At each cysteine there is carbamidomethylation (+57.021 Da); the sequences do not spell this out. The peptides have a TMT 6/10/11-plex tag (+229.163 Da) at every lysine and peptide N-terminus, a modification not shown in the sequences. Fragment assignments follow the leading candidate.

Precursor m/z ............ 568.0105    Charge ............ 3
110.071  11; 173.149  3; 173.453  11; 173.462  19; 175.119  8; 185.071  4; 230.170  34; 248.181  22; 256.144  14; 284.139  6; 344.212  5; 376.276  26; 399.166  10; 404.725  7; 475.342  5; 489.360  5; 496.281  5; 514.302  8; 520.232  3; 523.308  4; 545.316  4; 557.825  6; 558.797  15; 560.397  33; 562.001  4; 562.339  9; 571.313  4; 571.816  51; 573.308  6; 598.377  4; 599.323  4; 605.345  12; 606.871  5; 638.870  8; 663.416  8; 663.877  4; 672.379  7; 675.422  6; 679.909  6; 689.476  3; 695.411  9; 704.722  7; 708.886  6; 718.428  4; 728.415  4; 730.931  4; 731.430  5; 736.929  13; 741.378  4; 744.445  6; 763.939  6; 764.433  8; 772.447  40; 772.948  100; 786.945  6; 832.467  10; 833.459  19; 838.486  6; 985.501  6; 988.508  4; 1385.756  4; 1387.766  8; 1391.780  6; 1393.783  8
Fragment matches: 376.276 y_1 +K, 489.360 y_2 +L, 560.397 y_3 +A, 675.422 y_4 +D, 838.486 y_5 +Y, 598.377 y_6²⁺ +K, 679.909 y_7²⁺ +Y, 344.212 b_1 +N, 514.302 b_4²⁺ +YKY, 571.816 b_5²⁺ +D, 663.877 b_7²⁺ +AL, 562.001 parent-H2O³⁺, 562.339 parent-NH3³⁺, 230.170 intact tag
Peptide call: NYKYDALK
How sure: 99%
Also possible: none
Modified residues: only the fixed ones | Monoisotopic mass: 1701.0070 Da | Error: +1.6 ppm | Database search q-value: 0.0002 | Protein: UPF0538 protein C2orf76 (C2orf76, Q3KRA6) | Location: 58-65 | Protein's organism: Homo sapiens

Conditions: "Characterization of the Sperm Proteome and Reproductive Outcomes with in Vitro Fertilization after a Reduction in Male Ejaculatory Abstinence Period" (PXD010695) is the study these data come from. Sample species: Homo sapiens. Sample conditions: material: sperm from semen; clinical group: normal. The digesting enzyme was trypsin. Fragment spectra were generated by HCD and measured on Orbitrap Fusion.